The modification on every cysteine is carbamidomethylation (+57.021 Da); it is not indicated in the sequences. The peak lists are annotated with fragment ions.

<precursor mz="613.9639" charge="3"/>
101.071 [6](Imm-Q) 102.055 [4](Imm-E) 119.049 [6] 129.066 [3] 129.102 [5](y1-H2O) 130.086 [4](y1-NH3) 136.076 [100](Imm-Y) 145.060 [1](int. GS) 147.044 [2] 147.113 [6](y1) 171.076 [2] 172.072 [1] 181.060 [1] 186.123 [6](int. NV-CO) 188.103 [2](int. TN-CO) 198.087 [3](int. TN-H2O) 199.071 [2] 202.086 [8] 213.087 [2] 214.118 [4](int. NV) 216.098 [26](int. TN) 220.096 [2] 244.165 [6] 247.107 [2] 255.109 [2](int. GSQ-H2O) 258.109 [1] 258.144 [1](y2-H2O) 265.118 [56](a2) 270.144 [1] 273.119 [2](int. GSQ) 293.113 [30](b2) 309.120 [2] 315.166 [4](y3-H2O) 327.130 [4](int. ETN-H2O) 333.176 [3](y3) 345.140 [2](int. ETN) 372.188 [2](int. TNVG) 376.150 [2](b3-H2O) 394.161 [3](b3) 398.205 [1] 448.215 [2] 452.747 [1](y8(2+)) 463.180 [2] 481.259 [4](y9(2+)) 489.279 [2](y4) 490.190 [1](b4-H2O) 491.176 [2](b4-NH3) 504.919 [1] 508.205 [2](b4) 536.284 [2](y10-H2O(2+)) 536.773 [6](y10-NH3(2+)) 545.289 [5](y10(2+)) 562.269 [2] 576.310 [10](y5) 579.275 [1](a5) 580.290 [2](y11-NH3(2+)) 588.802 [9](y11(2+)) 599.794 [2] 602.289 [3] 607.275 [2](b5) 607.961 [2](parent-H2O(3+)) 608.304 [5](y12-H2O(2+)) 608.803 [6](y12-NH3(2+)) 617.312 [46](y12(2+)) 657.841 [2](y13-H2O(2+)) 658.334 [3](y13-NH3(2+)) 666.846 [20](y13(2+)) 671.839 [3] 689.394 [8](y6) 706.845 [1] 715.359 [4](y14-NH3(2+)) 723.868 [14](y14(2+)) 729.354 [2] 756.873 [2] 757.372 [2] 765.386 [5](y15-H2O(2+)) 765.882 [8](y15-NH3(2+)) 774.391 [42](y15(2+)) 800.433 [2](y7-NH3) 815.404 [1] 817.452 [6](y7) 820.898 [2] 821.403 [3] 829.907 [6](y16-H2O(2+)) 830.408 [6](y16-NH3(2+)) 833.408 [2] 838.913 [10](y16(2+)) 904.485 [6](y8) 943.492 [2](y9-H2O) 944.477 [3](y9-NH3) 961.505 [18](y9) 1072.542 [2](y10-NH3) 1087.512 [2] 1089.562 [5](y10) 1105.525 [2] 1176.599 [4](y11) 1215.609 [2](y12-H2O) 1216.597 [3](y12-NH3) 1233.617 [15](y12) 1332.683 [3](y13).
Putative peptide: YETNVGSQGSQLSRGEK (secure, 99%)
Mods: none
Monoisotopic mass: 1838.8759 Da
Bonds covered: 15 of 16
Species: Homo sapiens
Order not fixed by the main ion series: G15-E16

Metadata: Organism of origin: Homo sapiens. Sample details: method: Q Exactive, LC-MS/MS. Cleavage enzyme: trypsin. The peptide ions were fragmented by HCD.